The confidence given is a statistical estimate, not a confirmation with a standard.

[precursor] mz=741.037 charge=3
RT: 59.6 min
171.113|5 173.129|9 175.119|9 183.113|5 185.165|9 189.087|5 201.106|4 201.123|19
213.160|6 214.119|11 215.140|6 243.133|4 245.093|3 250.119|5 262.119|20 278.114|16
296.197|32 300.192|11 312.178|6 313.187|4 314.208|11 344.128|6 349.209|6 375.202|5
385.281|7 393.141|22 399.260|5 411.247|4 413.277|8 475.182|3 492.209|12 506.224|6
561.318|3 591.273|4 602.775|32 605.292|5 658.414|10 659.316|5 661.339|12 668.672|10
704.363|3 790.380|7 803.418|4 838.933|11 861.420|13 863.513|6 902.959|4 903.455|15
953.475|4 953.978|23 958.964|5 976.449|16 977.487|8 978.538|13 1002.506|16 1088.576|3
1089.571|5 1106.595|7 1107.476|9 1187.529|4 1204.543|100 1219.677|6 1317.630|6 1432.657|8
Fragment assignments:
  1204.543 y10
  296.197 b3-H2O
  602.775 y10++
  393.141 int NYD
  201.123 b2
  278.114 int NY
  976.449 y8
  861.420 y7
  661.339 y5
  492.209 int VNYD
  300.192 int SLV
  314.208 b3
  214.119 int VN
  173.129 a2
  175.119 y1
  185.165 int LV-CO
  1432.657 y12
  413.277 b4
  385.281 a4
  790.380 y6
  344.128 int PMD
  213.160 int LV
  1317.630 y11
  506.224 int NYDI
  312.178 y2
  399.260 int SLVV
  659.316 y11++
  183.113 b2-H2O
  250.119 int NY-CO
  411.247 y3
  313.187 int VVN
Proposed sequence: ISLVVNYDIPMDAESYVHR
Match confidence: high, 99%
Other contenders: none
Modified residues: none
Formula: C99H153N25O31S
Calculated monoisotopic mass: 2220.0885 Da
Matched intensity: 64%
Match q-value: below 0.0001
Protein match: ATP-dependent RNA helicase DeaD (deaD, A0A6L9JST2)
Location: 315-333
Precursor neutral mass: 2220.089 Da
Residues whose order the peaks leave open: I1-S2, V5-Y7, P10-M11, S15-Y16

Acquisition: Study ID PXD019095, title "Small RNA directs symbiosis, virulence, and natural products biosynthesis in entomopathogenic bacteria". In terms of species, the sample is from Photorhabdus laumondii. Proteins were subjected to digestion with trypsin. The mass spectrometer was Q Exactive.